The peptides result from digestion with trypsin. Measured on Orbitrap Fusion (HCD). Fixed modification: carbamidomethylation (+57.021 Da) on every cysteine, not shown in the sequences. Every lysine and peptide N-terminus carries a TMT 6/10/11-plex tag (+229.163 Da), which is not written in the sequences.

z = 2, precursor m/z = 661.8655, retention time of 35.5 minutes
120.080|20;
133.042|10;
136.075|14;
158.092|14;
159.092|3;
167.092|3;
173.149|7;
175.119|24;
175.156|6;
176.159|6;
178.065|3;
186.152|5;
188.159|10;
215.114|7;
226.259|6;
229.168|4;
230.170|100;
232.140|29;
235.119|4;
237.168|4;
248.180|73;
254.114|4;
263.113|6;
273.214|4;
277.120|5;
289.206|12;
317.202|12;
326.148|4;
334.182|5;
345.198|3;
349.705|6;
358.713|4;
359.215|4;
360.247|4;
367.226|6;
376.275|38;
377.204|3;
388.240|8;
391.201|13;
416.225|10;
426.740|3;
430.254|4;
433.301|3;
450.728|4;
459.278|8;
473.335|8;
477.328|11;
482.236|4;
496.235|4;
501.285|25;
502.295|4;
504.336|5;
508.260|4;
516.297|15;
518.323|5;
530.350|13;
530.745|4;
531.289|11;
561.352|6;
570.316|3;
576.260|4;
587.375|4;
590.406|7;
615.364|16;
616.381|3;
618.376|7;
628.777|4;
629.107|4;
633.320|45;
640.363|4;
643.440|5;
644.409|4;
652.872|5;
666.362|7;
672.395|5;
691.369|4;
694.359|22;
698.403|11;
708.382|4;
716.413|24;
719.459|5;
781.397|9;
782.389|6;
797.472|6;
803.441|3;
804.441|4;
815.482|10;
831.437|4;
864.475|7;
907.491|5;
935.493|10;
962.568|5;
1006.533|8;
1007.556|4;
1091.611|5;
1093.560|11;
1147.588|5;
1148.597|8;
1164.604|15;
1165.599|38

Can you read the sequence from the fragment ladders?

The neutral mass calculated from the precursor m/z 661.8655 and charge 2+ is 1321.716 Da.

Take water plus a proton (19.018) as the start and read the y series from the C-terminus:
y1 175.119: +156.101 = R
y2 232.140: +57.021 = G
y ion 935.493: +703.353 = residues left unassigned
y ion 1006.533: +71.040 = A
MH+ minus the last y ion: 316.19 = S with the terminal +229.16

b ladder from the N-terminus, baseline proton = 1.007:
b1 317.202: +316.195 = S with the terminal +229.16
b2 388.240: +71.038 = A
b3 459.278: +71.038 = A
b4 516.297: +57.019 = G
b5 615.364: +99.067 = V
b6 716.413: +101.049 = T
b7 815.482: +99.069 = V
b ion 1148.597: +333.115 = a gap that fits M(+15.99) + W (order open)
Last b -> MH+ - H2O (whole peptide): 156.12 = R

Joining the ladders at b 815.482 and y 232.140: 276.11 = a gap that fits E + F (order open)

These steps get as far as SAAGVTV[276.11 Da]GR, leaving the gaps open.

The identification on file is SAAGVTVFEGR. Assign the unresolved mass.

276.11: FE, 276.111 by calculation
The whole peptide comes to 1321.719 Da, against 1321.716 measured.

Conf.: 99%
Assigned peaks: 230.17 = tag ion, 232.14 = y2, 716.41 = b6, 175.12 = y1, 120.08 = immonium F, 615.36 = b5, 516.30 = b4, 158.09 = y1-NH3, 289.21 = a1, 317.20 = b1, 698.40 = b6-H2O, 815.48 = b7, 935.49 = y9, 1006.53 = y10, 388.24 = b2, 459.28 = b3, 1148.60 = b10, 215.11 = y2-NH3, 797.47 = b7-H2O, 587.38 = a5, 360.25 = a2